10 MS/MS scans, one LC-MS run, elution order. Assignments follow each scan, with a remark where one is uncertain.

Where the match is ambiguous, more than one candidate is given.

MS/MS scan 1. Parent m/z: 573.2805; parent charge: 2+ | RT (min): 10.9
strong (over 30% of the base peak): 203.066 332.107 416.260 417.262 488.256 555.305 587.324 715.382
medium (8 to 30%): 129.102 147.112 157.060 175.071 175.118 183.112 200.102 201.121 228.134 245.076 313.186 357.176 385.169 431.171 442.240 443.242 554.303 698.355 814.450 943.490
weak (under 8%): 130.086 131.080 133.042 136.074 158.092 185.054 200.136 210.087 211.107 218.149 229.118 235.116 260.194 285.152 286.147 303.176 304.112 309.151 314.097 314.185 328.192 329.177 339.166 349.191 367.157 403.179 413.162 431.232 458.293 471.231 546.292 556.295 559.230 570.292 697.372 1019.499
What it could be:
1) SDEVQVGQQR	confident
Elemental formula: C45H76N16O19
Precursor error: -0.7 ppm
Intensity explained: 56%
From protein: Complement C3 (C3, P01024)
Protein positions: 1573-1582
Taxon: Homo sapiens
Neutral mass: 1144.546 Da
Peaks accounted for: 715.382 y(6); 488.256 y(4); 332.107 b(3); 587.324 y(5); 203.066 b(2); 814.450 y(7); 175.118 y(1); 698.355 y(6)-NH3; 175.071 a(2); 431.171 b(4); 201.121 EV-CO internal; 943.490 y(8); 245.076 DE internal; 228.134 VQ internal; 357.176 EVQ internal; 339.166 EVQ-H2O internal; 314.097 b(3)-H2O; 303.176 y(2); 471.231 y(4)-NH3; 403.179 a(4); 229.118 EV internal; 158.092 y(1)-NH3; 211.107 EV-H2O internal; 304.112 a(3); 431.232 y(3); 413.162 b(4)-H2O; 559.230 b(5); 286.147 y(2)-NH3; 185.054 b(2)-H2O; 570.292 y(5)-NH3; 200.136 VQ-CO internal; 285.152 QVG internal

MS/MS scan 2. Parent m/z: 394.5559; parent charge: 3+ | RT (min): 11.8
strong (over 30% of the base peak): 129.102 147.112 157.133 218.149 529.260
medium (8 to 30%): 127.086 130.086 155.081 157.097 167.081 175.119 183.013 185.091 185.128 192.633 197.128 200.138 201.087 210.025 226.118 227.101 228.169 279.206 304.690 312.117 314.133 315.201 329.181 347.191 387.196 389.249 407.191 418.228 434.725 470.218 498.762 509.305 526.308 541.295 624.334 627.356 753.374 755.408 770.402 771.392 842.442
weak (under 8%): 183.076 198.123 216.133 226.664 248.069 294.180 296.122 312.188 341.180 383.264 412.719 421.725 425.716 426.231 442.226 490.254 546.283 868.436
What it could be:
1) VKSPE(-h2o)LQAEAK	tentative
Neutral mass: 1180.646 Da
Peaks accounted for: 129.102 y(1)-H2O; 529.260 y(5)-NH3; 218.149 y(2); 147.112 y(1); 418.228 y(4); 130.086 y(1)-NH3; 329.181 y(3)-H2O; 228.169 b(2); 200.138 y(2)-H2O; 315.201 b(3); 770.402 y(7); 753.374 y(7)-NH3; 347.191 y(3); 425.716 y(8)-NH3(2+); 546.283 y(5); 442.226 LQAE internal; 296.122 SPE(-h2o) internal

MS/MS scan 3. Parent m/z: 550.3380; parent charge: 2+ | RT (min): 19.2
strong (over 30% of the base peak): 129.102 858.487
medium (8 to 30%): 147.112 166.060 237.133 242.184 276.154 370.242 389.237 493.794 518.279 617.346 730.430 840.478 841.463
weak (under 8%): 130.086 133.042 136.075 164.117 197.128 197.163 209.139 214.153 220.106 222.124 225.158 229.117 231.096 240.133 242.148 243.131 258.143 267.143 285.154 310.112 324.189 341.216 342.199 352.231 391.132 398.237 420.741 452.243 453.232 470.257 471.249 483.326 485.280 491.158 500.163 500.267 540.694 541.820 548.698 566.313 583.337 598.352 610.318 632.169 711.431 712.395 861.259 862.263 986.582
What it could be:
1) LKNELLEIK	fairly confident
Elemental formula: C50H90N12O15
Precursor error: -3.1 ppm
Intensity explained: 54%
Neutral mass: 1098.661 Da
Peaks accounted for: 129.102 y(1)-H2O; 858.487 y(7); 841.463 y(7)-NH3; 242.184 b(2); 493.794 y(8)(2+); 147.112 y(1); 840.478 b(7); 389.237 y(3); 470.257 NELL internal; 130.086 y(1)-NH3; 485.280 y(8)-NH3(2+); 986.582 y(8); 225.158 b(2)-NH3; 420.741 b(7)(2+); 711.431 b(6); 598.352 b(5); 541.820 precursor-NH3(2+)

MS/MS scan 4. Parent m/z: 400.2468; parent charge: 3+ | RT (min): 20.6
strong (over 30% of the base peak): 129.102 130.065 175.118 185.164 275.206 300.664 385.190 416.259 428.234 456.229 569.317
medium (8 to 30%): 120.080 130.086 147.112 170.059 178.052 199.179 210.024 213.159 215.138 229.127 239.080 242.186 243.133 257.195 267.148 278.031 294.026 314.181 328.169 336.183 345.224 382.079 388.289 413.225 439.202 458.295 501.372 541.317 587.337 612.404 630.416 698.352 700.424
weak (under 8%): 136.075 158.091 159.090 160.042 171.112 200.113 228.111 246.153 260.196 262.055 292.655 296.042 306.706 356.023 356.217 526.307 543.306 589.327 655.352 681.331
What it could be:
1) (carb)-RQGALELIKK	fairly confident
Elemental formula: C52H95N17O15
Precursor error: -0.7 ppm
Intensity explained: 45%
From protein: Complement C3 (C3, P01024)
Protein positions: 1042-1051
Taxon: Homo sapiens
Neutral mass: 1197.719 Da
Peaks accounted for: 456.229 b(4); 129.102 y(1)-H2O; 569.317 b(5); 385.190 b(3); 275.206 y(2); 428.234 a(4); 501.372 y(4); 630.416 y(5); 147.112 y(1); 698.352 b(6); 388.289 y(3); 541.317 a(5); 130.086 y(1)-NH3; 612.404 y(5)-H2O; 328.169 b(2); 257.195 y(2)-H2O; 439.202 b(4)-NH3; 356.217 LEL internal; 306.706 y(5)-H2O(2+); 200.113 b(1); 681.331 b(6)-NH3

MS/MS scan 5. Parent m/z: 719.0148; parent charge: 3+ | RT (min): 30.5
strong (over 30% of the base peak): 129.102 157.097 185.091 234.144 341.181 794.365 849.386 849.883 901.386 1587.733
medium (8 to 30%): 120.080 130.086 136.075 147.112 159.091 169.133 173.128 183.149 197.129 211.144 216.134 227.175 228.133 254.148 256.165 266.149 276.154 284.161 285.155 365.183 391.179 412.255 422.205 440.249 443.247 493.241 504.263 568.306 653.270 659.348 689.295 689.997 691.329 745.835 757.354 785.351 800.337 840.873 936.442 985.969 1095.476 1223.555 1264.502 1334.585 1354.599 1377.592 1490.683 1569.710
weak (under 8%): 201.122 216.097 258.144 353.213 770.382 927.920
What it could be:
1) SPVGVQPILN(-nh3)EHTFC(cam)AGMSK	leaning
Neutral mass: 2154.023 Da
Peaks accounted for: 794.365 y(14)(2+); 157.097 a(2); 849.883 y(15)-NH3(2+); 185.091 b(2); 1587.733 y(14); 129.102 y(1)-H2O; 234.144 y(2); 901.386 y(8); 849.386 y(15)-H2O(2+); 341.181 b(4); 440.249 b(5); 1377.592 y(12); 169.133 PV-CO internal; 936.442 y(17)(2+); 284.161 b(3); 266.149 b(3)-H2O; 285.155 GVQ internal; 800.337 y(7); 412.255 a(5); 689.295 y(12)(2+); 197.129 PV internal; 147.112 y(1); 785.351 y(14)-H2O(2+); 422.205 y(4); 653.270 y(6); 183.149 PI-CO internal; 120.080 F immonium; 1264.502 y(11); 493.241 y(5); 985.969 y(18)(2+); 211.144 PI internal; 130.086 y(1)-NH3; 254.148 PVG internal; 568.306 b(6); 228.133 VQ internal; 745.835 y(13)(2+); 689.997 y(19)(3+); 1569.710 y(14)-H2O; 256.165 a(3); 365.183 y(3); 216.134 y(2)-H2O; 1490.683 y(13); 227.175 IL internal; 927.920 y(17)-NH3(2+)

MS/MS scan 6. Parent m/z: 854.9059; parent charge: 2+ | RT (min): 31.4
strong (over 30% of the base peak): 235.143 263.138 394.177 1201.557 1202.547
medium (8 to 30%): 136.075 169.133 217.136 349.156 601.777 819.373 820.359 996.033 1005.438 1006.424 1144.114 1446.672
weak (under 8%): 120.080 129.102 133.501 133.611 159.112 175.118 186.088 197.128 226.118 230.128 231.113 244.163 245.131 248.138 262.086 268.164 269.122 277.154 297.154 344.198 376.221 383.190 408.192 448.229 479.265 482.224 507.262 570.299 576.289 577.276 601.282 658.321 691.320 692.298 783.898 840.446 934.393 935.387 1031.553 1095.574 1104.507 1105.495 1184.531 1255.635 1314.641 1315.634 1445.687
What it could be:
1) YVMLPVADQ(deam)DQC(cam)IR	tentative
2) YVMLPVADQDQ(deam)C(cam)IR	tentative
The site of the modification is ambiguous.
From protein: Haptoglobin (HP, P00738)
Protein positions: 298-311
Taxon: Homo sapiens
Neutral mass: 1707.797 Da
Peaks accounted for, taking the likeliest candidate: 1202.547 y(10); 263.138 b(2); 394.177 b(3); 235.143 a(2); 136.075 Y immonium; 1006.424 y(8); 601.777 y(10)(2+); 820.359 y(6); 169.133 PV-CO internal; 1446.672 y(12); 935.387 y(7); 576.289 y(4); 175.118 y(1); 1315.634 y(11); 1105.495 y(9); 197.128 PV internal; 448.229 y(3); 1184.531 y(10)-H2O; 268.164 PVA internal; 479.265 a(4); 245.131 b(2)-H2O; 658.321 y(11)(2+); 507.262 b(4); 383.190 PVAD internal; 344.198 VML internal; 691.320 y(5)

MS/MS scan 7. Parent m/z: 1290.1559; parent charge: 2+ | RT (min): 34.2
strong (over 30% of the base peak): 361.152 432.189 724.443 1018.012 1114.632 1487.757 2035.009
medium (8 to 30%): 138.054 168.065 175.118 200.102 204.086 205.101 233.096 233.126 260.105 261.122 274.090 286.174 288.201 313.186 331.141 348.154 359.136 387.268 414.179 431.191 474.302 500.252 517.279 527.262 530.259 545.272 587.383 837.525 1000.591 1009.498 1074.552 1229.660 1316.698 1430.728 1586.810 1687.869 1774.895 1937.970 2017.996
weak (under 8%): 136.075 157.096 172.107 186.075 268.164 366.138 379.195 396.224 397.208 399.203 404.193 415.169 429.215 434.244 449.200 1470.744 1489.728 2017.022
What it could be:
1) TMQALPYSTVGNSN(deam)NYLHLSVLR	confident
Elemental formula: C113H179N31O36S
Precursor error: +4.8 ppm
Intensity explained: 82%
From protein: Complement C3 (C3, P01024)
Protein positions: 440-462
Taxon: Homo sapiens
Neutral mass: 2578.297 Da
Peaks accounted for: 432.189 b(4); 2035.009 y(18); 1114.632 y(9); 1487.757 y(13); 361.152 b(3); 1018.012 y(18)(2+); 724.443 y(6); 200.102 QA internal; 474.302 y(4); 1229.660 y(10); 1316.698 y(11); 1586.810 y(14); 545.272 b(5); 414.179 b(4)-H2O; 1774.895 y(16); 527.262 b(5)-H2O; 175.118 y(1); 587.383 y(5); 1687.869 y(15); 837.525 y(7); 517.279 a(5); 1009.498 y(18)-NH3(2+); 260.105 MQ internal; 233.096 b(2); 331.141 MQA internal; 2017.996 y(18)-NH3; 1430.728 y(12); 313.186 QAL internal; 288.201 y(2); 261.122 PY internal; 233.126 PY-CO internal; 205.101 a(2); 348.154 PYS internal; 1000.591 y(8); 387.268 y(3); 1074.552 y(19)(2+); 1937.970 y(17); 2017.022 y(18)-H2O; 136.075 Y immonium; 404.193 a(4); 157.096 VG internal; 449.200 PYST internal; 172.107 QA-CO internal

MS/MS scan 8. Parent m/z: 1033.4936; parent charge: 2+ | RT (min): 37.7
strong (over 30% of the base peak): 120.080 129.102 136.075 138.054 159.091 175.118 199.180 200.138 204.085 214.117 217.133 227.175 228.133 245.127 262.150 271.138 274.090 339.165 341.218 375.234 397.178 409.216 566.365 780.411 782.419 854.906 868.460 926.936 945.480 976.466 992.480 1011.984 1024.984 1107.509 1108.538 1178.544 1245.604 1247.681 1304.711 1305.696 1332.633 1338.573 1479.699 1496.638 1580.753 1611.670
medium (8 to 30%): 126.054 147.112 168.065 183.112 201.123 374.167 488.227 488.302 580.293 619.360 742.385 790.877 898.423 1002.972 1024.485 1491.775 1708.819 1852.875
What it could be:
1) (carb)-AVGSGATFSHYYYMILSR	fairly confident
Elemental formula: C94H136N24O27S
Precursor error: -0.0 ppm
Intensity explained: 53%
Neutral mass: 2064.973 Da
Peaks accounted for: 1332.633 y(10); 1108.538 y(8); 136.075 Y immonium; 945.480 y(7); 1245.604 y(9); 976.466 y(17)(2+); 175.118 y(1); 120.080 F immonium; 926.936 y(16)(2+); 1479.699 y(11); 245.127 y(2)-NH3; 782.419 y(6); 262.150 y(2); 271.138 b(3); 1580.753 y(12); 199.180 IL-CO internal; 227.175 IL internal; 375.234 y(3); 214.117 b(2); 397.178 b(5)-H2O; 854.906 y(14)(2+); 1024.984 precursor-NH3(2+); 790.877 y(12)(2+); 201.123 LS internal; 619.360 y(5); 898.423 y(15)(2+); 1024.485 precursor-H2O(2+); 1708.819 y(14); 1852.875 y(16); 183.112 LS-H2O internal

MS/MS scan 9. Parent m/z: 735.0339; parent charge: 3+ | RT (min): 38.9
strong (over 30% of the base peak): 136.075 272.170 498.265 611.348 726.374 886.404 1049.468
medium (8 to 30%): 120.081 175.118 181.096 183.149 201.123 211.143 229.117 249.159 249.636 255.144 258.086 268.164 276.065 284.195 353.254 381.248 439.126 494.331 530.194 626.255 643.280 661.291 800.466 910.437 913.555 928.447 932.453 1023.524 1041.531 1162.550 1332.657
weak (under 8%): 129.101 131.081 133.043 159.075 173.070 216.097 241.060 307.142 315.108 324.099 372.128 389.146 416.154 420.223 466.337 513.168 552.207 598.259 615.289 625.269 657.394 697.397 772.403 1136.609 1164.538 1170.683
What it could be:
1) SAGW(diox)NIPIGLLYC(cam)DLPEPR	fairly confident
Elemental formula: C99H151N25O30S
Precursor error: +0.9 ppm
Intensity explained: 81%
From protein: Serotransferrin (TF, P02787)
Protein positions: 144-162
Taxon: Homo sapiens
Neutral mass: 2202.080 Da
Peaks accounted for: 272.170 y(2); 498.265 y(4); 1049.468 y(8); 611.348 y(5); 886.404 y(7); 136.075 Y immonium; 726.374 y(6); 183.149 IP-CO internal; 381.248 IPIG internal; 268.164 PIG internal; 1162.550 y(9); 643.280 b(6)-H2O; 1332.657 y(11); 494.331 PIGLL internal; 255.144 y(2)-NH3; 1023.524 b(10)-H2O; 439.126 YC(cam)D internal; 201.123 DL-CO internal; 910.437 b(9)-H2O; 249.636 y(4)(2+); 276.065 C(cam)D internal; 661.291 b(6); 175.118 y(1); 1041.531 b(10); 284.195 IGL internal; 928.447 b(9); 229.117 DL internal; 211.143 IP internal; 530.194 b(5)-H2O; 159.075 b(2); 389.146 C(cam)DL internal; 216.097 b(3); 552.207 LYC(cam)D internal; 657.394 PIGLLY internal; 416.154 b(4)-H2O; 324.099 YC(cam) internal; 133.043 C(cam) immonium; 1136.609 b(11)-H2O; 131.081 a(2)

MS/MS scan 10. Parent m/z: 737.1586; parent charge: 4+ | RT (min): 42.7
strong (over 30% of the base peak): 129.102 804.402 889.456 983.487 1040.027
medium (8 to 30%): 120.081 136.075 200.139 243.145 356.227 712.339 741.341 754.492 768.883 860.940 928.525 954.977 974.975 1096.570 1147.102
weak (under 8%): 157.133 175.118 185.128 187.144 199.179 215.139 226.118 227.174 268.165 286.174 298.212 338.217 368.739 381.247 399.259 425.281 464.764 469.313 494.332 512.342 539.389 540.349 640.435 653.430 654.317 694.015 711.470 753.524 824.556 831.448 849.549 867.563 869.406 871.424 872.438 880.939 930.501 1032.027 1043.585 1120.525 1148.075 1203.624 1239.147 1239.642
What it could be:
1) (carb)-AKLIALTLLGMGLALFRNHQSSYQTR	tentative
2) AK(carb)LIALTLLGMGLALFRNHQSSYQTR	doubtful
The site of the modification is ambiguous.
From protein: Serum paraoxonase/arylesterase 1 (PON1, P27169)
Protein positions: 2-27
Taxon: Homo sapiens
Neutral mass: 2944.605 Da
Peaks accounted for, taking the likeliest candidate: 983.487 y(17)(2+); 889.456 y(15)(2+); 804.402 y(13)(2+); 1040.027 y(18)(2+); 954.977 y(16)(2+); 768.883 y(12)(2+); 120.081 F immonium; 860.940 y(14)(2+); 356.227 b(3); 712.339 y(11)(2+); 136.075 Y immonium; 1147.102 y(20)(2+); 243.145 b(2); 1096.570 y(19)(2+); 974.975 y(17)-NH3(2+); 741.341 y(6); 338.217 b(3)-H2O; 1239.642 y(22)(2+) iso1; 469.313 b(4); 215.139 LT internal; 199.179 LI-CO internal; 185.128 IA internal; 187.144 LT-CO internal; 425.281 b(8)-H2O(2+); 368.739 b(7)-H2O(2+); 286.174 ALT internal; 880.939 y(15)-NH3(2+); 268.165 ALT-H2O internal; 867.563 b(8); 399.259 IALT internal; 540.349 b(5); 227.174 LI internal; 298.212 LIA internal; 653.430 b(6); 654.317 y(5); 226.118 b(2)-NH3; 175.118 y(1); 849.549 b(8)-H2O; 157.133 IA-CO internal; 1120.525 y(9); 1239.147 y(22)(2+); 869.406 y(7); 1203.624 y(21)(2+)

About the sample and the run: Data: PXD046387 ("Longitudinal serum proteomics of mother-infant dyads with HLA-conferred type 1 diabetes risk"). The sample was obtained from Homo sapiens. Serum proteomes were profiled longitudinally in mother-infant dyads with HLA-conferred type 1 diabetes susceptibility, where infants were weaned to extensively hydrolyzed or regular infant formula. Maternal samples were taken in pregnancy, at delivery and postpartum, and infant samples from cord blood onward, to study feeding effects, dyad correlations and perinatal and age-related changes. Serum diluted in 8 M urea, reduced (DTT), alkylated (IAA), trypsin digested, SepPak desalted; 500 ng on EASY-nLC 1200 with 40 cm C18 column, Q Exactive HF, data-dependent top-15 HCD. Conditions of this sample: material: serum; clinical group: HLA-conferred type 1 diabetes risk; time: time of delivery. The peptides come from proteins digested with trypsin. Spectra were acquired by HCD fragmentation; the instrument was Q Exactive HF.